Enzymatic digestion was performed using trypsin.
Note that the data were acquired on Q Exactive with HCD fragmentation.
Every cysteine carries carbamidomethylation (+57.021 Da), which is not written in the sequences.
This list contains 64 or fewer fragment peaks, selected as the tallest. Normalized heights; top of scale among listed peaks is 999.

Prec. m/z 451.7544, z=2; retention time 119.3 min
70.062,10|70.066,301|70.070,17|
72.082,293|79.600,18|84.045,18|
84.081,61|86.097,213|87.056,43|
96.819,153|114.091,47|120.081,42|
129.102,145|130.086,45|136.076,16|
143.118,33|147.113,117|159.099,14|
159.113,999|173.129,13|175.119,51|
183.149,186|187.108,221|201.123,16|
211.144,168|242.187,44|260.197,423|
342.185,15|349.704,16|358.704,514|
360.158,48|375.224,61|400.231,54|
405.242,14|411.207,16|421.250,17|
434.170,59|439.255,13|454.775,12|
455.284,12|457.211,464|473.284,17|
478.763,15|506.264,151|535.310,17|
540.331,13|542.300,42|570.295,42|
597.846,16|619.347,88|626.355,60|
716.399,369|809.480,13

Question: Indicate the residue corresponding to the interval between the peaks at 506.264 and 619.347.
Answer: Observed difference: 113.083. Matching residue: leucine or isoleucine (L/I). Residue mass: 113.084.

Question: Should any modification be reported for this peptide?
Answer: No, there is none to report.

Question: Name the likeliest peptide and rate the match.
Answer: SVPLMDIK (firm)

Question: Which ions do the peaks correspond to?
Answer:
- imm P, 70.066
- imm V, 72.082
- imm K-NH3, 84.081
- imm L/I, 86.097
- y1-H2O, 129.102
- y1-NH3, 130.086
- y1, 147.113
- a2, 159.113
- internal-PL-CO, 183.149
- b2, 187.108
- internal-PL, 211.144
- y2-H2O, 242.187
- y2, 260.197
- internal-PLM, 342.185
- y6++, 358.704
- internal-LMD, 360.158
- y3, 375.224
- internal-PLMD, 457.211
- y4, 506.264
- internal-PLMDI, 570.295
- y5, 619.347
- y6, 716.399

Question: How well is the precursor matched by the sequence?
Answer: The calculated value is m/z 451.7544, and the resulting error is 0.0 ppm.

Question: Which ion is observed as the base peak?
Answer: Peak m/z 159.113 -> a2: the first 2 residues (SV), charge 1+, minus CO.